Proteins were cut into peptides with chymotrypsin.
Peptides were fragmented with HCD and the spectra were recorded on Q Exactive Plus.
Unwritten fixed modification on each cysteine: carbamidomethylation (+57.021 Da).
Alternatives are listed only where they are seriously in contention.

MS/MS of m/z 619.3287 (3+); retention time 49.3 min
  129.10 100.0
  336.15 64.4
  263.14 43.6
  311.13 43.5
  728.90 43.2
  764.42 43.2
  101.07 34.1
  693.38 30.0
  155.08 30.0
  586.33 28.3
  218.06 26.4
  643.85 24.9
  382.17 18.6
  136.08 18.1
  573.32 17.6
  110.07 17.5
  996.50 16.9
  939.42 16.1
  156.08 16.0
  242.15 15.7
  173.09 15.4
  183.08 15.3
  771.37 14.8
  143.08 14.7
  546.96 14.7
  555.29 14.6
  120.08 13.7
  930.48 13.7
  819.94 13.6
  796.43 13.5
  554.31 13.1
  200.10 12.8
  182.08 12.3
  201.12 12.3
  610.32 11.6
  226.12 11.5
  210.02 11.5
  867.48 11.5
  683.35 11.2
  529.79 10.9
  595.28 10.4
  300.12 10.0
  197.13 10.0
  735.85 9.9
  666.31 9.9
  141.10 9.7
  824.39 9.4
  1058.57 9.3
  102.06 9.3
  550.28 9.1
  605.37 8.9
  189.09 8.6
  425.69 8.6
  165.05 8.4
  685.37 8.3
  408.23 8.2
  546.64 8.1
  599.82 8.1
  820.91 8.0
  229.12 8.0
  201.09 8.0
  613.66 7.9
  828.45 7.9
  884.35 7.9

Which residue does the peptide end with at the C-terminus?
Leucine or isoleucine (L/I)

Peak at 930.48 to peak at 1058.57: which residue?
For a gap of 128.09, the match is lysine (K), with residue mass 128.09.

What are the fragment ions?
311.13 b3-H2O | 728.90 y13++ | 764.42 y14++ | 101.07 Q immonium | 693.38 y12++ | 586.33 y10++ | 643.85 y11++ | 382.17 b4-H2O | 573.32 y5 | 242.15 AAV internal | 173.09 a2 | 183.08 b2-H2O | 930.48 y8 | 819.94 y15-NH3++ | 529.79 y9++ | 1058.57 y9 | 102.06 a1 | 408.23 y7++ | 201.09 b2 | 613.66 parent-NH3+++ | 828.45 y15++

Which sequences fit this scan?
EAQAAVDIKDNKGMRPL (confident)

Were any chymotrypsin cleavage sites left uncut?
No.

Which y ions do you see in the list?
y5, y7, y8, y9, y10, y11, y12, y13, y14 and y15.

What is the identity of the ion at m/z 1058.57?
For m/z 1058.57, the assignment is y9: the last 9 residues (KDNKGMRPL), charge 1+.